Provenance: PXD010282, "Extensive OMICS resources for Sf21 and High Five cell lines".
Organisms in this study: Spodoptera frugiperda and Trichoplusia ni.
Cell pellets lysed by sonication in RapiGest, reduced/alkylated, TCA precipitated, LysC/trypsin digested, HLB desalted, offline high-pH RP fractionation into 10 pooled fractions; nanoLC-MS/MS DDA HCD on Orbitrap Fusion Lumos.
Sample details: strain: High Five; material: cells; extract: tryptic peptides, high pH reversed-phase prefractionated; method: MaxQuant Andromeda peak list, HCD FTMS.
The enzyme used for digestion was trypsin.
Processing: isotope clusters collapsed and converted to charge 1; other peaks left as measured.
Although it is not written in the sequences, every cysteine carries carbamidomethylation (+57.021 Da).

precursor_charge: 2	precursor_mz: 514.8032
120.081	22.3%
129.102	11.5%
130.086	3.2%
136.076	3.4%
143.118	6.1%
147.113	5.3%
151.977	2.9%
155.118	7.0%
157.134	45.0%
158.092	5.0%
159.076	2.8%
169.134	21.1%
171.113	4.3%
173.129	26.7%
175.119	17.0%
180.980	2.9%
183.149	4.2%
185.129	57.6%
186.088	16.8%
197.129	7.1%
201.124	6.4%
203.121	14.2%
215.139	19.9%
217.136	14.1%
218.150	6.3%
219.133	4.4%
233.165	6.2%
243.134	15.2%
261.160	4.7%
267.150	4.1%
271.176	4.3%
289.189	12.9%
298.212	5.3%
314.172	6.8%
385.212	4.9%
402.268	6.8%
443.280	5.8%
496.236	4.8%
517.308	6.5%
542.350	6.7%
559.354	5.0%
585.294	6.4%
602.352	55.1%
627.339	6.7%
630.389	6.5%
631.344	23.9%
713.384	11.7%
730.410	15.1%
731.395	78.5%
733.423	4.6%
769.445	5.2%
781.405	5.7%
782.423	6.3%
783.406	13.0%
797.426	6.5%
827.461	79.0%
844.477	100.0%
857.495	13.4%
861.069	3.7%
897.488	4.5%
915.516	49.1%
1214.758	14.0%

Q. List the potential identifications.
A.
#1 LALEAELAAK (prob. 0.99)

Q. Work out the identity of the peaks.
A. 129.102 is y1-H2O, 130.086 is y1-NH3, 147.113 is y1, 157.134 is a2, 185.129 is b2, 201.124 is y2-NH3, 215.139 is internal LE-CO, 218.150 is y2, 243.134 is internal LE, 271.176 is y3-H2O, 289.189 is y3, 298.212 is b3, 314.172 is internal ALE, 385.212 is internal ALEA, 402.268 is y4, 602.352 is y6, 627.339 is b6, 713.384 is y7-H2O, 731.395 is y7, 827.461 is y8-NH3, 844.477 is y8, 915.516 is y9

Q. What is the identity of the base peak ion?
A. Peak m/z 844.477 -> y8: the last 8 residues (LEAELAAK), charge 1+.

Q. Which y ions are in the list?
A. y1, y2, y3, y4, y6, y7, y8 and y9.